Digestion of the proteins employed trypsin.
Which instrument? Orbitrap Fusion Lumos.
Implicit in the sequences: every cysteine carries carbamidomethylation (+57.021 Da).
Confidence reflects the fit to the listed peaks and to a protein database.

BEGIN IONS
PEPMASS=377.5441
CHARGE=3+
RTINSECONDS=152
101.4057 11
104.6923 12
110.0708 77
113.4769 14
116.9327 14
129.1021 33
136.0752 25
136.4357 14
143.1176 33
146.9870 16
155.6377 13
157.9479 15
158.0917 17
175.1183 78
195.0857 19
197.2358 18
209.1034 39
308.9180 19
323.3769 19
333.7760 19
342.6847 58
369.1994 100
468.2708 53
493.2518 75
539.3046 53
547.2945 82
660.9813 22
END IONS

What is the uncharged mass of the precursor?
Multiplying (m/z − 1.00728) by 3 gives a neutral mass of 1129.610 Da.

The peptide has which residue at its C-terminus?
It is arginine (R).

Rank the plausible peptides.
VNHAAVAVGHR
Estimated probability: 99%

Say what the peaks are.
369.1994 is y(3); 175.1183 is y(1); 110.0708 is Imm-H; 493.2518 is b(5); 468.2708 is y(4); 539.3046 is y(5); 209.1034 is int(HA); 195.0857 is int(GH); 158.0917 is y(1)-NH3

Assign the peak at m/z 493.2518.
The peak at m/z 493.2518 is b(5): the first 5 residues (VNHAA), charge 1+.

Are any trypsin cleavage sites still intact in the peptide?
Zero missed sites.